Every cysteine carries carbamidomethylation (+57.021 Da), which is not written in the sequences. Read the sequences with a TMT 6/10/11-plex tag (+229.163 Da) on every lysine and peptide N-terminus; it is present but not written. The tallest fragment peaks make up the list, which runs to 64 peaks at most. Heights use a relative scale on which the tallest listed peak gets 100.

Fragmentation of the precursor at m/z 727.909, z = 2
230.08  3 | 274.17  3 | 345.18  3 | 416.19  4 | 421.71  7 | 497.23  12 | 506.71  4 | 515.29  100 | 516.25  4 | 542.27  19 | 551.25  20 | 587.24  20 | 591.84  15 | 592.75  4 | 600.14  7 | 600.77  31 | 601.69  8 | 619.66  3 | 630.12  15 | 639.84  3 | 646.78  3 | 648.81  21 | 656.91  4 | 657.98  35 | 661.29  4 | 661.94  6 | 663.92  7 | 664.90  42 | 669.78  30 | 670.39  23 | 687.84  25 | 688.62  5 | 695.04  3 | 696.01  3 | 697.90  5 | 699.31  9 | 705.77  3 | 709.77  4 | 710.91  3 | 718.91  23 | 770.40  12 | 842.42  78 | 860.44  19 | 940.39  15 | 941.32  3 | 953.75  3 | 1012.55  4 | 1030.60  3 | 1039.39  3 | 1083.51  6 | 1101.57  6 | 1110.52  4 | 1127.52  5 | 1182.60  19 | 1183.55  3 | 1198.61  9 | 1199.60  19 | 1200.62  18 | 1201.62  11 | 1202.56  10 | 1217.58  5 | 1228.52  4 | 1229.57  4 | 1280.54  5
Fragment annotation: y2 +VR (274.17) | y3 +A (345.18) | y4 +A (416.19) | y5 +V (515.29) | y6 +D (630.12) | b1 +K (587.24) | b2 +A (657.98) | b4 +S(+79.97)D (940.39) | b5 +V (1039.39) | b6 +A (1110.52) | b8 +AV (1280.54) | y7-H3PO4 (699.31) | y8-H3PO4 (770.40) | b4-H3PO4 (842.42) | b4-H3PO4(2+) (421.71) | b6-H3PO4 (1012.55) | b6-H3PO4(2+) (506.71) | b7-H3PO4 (1083.51) | b7-H3PO4(2+) (542.27) | b8-H3PO4 (1182.60) | b8-H3PO4(2+) (591.84) | precursor-H2O(2+) (718.91) | y5 13C (516.25) | b8-H3PO4 13C (1183.55)
Leading candidate: KAS(+79.97)DVAAVR
Reliability: 99%
Mods: phosphorylation on S3
Formula: C54[13C]8H110N15[15N]2O20P
Calculated monoisotopic mass: 1453.8060 Da
Intensity explained: 51%
Protein: Pyruvate kinase PKLR (PKLR, P30613)
Position in protein: 290-298
Organism: Homo sapiens
Order taken from the database: none

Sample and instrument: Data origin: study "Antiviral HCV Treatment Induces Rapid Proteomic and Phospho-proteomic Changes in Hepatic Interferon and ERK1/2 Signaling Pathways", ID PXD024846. The sample was prepared from Homo sapiens. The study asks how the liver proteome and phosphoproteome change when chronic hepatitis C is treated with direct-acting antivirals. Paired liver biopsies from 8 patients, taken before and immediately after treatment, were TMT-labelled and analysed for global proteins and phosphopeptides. Recorded for this sample: material: liver biopsy; clinical group: chronic hepatitis C virus infection; treatment: before and after direct-acting antiviral therapy mixed in TMT plex. Data were collected on Orbitrap Fusion. The fragment scans are low resolution (about ±0.5 m/z).